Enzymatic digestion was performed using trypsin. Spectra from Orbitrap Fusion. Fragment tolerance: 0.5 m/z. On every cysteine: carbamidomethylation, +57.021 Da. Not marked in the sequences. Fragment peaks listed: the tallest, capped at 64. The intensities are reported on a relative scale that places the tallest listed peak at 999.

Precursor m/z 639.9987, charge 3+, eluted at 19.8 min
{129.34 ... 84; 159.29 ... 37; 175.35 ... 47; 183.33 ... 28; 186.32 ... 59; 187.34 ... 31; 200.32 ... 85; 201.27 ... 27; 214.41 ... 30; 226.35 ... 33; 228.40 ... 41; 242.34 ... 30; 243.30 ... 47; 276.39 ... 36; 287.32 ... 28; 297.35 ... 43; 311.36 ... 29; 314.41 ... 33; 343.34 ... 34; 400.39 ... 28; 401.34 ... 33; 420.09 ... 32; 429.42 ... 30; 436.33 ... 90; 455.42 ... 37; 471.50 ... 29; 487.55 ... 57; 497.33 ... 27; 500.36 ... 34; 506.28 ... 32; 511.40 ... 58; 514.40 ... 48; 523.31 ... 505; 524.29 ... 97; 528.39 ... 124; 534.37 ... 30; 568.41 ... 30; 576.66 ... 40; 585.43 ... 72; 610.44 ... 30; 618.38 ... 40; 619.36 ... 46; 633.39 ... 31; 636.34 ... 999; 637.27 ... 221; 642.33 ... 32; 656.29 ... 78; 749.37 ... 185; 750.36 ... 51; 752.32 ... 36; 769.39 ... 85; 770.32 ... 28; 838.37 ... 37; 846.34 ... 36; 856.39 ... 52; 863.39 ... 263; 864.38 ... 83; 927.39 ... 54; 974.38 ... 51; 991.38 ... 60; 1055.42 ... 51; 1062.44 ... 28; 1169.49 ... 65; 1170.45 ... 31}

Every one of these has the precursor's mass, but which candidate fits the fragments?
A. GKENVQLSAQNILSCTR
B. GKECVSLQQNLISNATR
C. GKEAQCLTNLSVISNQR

A, namely GKENVQLSAQNILSCTR.

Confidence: 99%
Explained peaks:
- y5, 636.34
- y4, 523.31
- y7, 863.39
- y5 iso1, 637.27
- y6, 749.37
- b10^2 or b5, 528.39
- y4 iso1, 524.29
- y3, 436.33
- b7, 769.39
- y7 iso1, 864.38
- b6, 656.29
- b11^2, 585.43
- b11, 1169.49
- y8, 991.38
- b9, 927.39
- b8, 856.39
- y6 iso1, 750.36
- b10, 1055.42
- y7-NH3, 846.34
- b7-NH3, 752.32
- b11 iso1, 1170.45
- b7 iso1, 770.32
- y9, 1062.44